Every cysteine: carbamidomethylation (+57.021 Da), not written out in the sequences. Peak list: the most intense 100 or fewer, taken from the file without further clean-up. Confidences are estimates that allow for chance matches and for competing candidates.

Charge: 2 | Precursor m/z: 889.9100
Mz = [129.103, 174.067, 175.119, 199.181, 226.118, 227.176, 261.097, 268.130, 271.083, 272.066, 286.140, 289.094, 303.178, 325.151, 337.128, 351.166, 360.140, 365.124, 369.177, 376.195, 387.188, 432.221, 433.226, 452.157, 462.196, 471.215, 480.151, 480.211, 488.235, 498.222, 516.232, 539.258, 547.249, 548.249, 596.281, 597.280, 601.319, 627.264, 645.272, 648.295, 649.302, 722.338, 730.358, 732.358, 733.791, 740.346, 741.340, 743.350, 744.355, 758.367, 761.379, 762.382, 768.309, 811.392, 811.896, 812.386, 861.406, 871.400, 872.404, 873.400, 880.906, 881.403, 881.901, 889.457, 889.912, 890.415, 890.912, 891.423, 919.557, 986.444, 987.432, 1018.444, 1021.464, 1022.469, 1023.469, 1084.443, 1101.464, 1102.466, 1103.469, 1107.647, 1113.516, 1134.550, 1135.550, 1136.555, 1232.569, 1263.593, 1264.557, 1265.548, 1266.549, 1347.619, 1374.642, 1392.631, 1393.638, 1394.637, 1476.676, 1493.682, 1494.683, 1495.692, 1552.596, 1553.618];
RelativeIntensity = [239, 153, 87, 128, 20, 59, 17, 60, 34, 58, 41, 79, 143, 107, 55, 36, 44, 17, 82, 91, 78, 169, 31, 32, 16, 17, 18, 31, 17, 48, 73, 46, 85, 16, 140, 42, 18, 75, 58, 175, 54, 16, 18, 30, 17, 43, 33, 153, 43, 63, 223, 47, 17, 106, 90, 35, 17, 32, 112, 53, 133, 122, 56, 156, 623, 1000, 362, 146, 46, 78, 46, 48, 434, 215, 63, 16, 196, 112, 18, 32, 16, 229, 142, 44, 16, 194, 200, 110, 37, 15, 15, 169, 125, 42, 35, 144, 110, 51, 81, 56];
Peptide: (+42.01)-DKTEELMELTDEQR, 99%
Mods: acetylation on the N-terminus; Formula: C72H119N19O31S; Monoisotopic mass: 1777.8040 Da; Share of listed intensity explained: 66%; Backbone bonds with an ion: 12 of 13; Protein: Ubiquitin carboxyl-terminal hydrolase 47 (USP47, Q96K76); Residues: 1319-1332; Taxon: Homo sapiens; Order not fixed by the main ion series: M7-E8
Peak identities:
175.119: y1
303.178: y2
432.221: y3
547.249: y4
648.295: y5
761.379: y6
1021.464: y8
1134.550: y9
1263.593: y10
1392.631: y11
1493.682: y12
811.392: y13 2+
286.140: b2
387.188: b3
516.232: b4
645.272: b5
1018.444: b8
1232.569: b10
872.404: y7-H2O
268.130: b2-H2O
369.177: b3-H2O
498.222: b4-H2O
627.264: b5-H2O
740.346: b6-H2O
1113.516: b9-H2O
488.235: a4
880.906: parent-H2O 2+
889.912: parent 2+
360.140: TEE internal
433.226: y3 M+1
548.249: y4 M+1
649.302: y5 M+1
762.382: y6 M+1
811.896: y13 2+ M+1
873.400: y7-H2O M+1
881.403: parent-H2O 2+ M+1
881.901: parent-H2O 2+ M+2
890.415: parent 2+ M+1
890.912: parent 2+ M+2
1022.469: y8 M+1
1023.469: y8 M+2
1135.550: y9 M+1
1136.555: y9 M+2
1393.638: y11 M+1
1394.637: y11 M+2
1494.683: y12 M+1
1495.692: y12 M+2

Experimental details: Sample origin: Homo sapiens. Enzyme: trypsin. Frag. method: HCD.